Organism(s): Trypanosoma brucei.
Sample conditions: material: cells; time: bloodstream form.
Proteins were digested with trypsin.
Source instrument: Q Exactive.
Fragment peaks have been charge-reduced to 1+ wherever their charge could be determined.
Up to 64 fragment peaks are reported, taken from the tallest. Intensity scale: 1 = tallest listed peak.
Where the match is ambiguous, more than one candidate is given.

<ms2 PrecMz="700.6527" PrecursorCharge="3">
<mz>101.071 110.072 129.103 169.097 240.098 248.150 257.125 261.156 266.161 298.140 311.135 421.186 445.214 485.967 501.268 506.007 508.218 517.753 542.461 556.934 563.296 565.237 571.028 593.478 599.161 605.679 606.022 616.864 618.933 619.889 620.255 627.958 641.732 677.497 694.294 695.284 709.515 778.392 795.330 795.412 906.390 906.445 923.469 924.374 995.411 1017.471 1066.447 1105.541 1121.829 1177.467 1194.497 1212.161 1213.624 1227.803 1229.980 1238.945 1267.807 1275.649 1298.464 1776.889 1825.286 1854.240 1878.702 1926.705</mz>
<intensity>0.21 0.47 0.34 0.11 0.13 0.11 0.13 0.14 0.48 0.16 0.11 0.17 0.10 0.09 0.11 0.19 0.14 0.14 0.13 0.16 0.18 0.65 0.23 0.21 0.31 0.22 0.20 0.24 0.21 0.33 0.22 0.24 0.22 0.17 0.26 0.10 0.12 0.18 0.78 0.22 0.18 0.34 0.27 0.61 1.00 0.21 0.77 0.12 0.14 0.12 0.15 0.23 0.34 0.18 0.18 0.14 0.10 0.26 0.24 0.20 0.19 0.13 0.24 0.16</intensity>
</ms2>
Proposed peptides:
  HKPAESQQQAAETEGSC[Carbamidomethyl]NK	0.99
Mods: carbamidomethylation on C17 | Matched intensity: 51% | Bonds covered: 12 of 18 | Taxon: Trypanosoma brucei | Precursor neutral mass: 2098.936 Da | Order not fixed by the main ion series: H1-K2, P3-E5, S6-Q7, T13-E14, N18-K19
What each peak is:
y9+ 995.41
y7+ 795.33
y10+ 1066.45
y5+ 565.24
y8+ 924.37
b2+ 266.16
imm(H) 110.07
y1-H2O+ 129.10
b8+ 906.45
imm(Q) 101.07
b9-NH3+ 1017.47
b7+ 778.39
b5+ 563.30
y3+ 421.19
internal-PAE 298.14
y11+ 1194.50
y2+ 261.16
y4+ 508.22
b9++ 517.75
internal-QQ 257.13
b10+ 1105.54
y11-NH3+ 1177.47
internal-PA 169.10
b2-H2O+ 248.15
b8-NH3++ 445.21